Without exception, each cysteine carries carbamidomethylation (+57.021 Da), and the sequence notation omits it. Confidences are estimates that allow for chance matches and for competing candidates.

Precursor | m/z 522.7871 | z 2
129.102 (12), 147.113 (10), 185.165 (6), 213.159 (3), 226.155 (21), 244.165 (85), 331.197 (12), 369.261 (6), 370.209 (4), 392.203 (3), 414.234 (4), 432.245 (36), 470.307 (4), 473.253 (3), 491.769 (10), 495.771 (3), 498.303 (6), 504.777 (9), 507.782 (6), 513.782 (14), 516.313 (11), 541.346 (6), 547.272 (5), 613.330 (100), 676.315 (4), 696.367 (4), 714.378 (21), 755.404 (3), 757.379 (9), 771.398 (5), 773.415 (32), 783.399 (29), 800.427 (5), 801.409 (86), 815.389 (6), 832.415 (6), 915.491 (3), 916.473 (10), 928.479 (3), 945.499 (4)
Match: VLREN[+0.9840]TSPK
How sure: confident
Close rivals: -
Modifications: deamidation on N5
Monoisotopic mass: 1043.5611 Da
Mass error: -1.4 ppm
Matched intensity: 86%
Backbone bonds with an ion: 8 of 8
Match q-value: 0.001
Source protein: Receptor tyrosine-protein kinase erbB-2 (ERBB2, P04626)
Position in protein: 754-762
Measured neutral mass: 1043.560 Da
Explained peaks:
y1-H2O: 129.10
y1: 147.11
a2: 185.17
b2: 213.16
y2-H2O: 226.16
y2: 244.17
y3: 331.20
b3: 369.26
b7-H2O 2+: 392.20
y4-H2O: 414.23
y4: 432.25
a4: 470.31
y8 2+: 473.25
b4: 498.30
parent-H2O 2+: 513.78
y5: 547.27
b5: 613.33
y6: 676.32
b6-H2O: 696.37
b6: 714.38
a7: 773.42
b7-H2O: 783.40
b7: 801.41
y7-NH3: 815.39
y7: 832.42
y8-NH3: 928.48
y8: 945.50

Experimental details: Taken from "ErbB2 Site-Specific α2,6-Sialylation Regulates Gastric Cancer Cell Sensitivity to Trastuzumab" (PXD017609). The sample under study is from Homo sapiens. Experimental condition: material: ErbB2 immunoprecipitate, gel band. The protease here was trypsin. Measured on Orbitrap Fusion (HCD).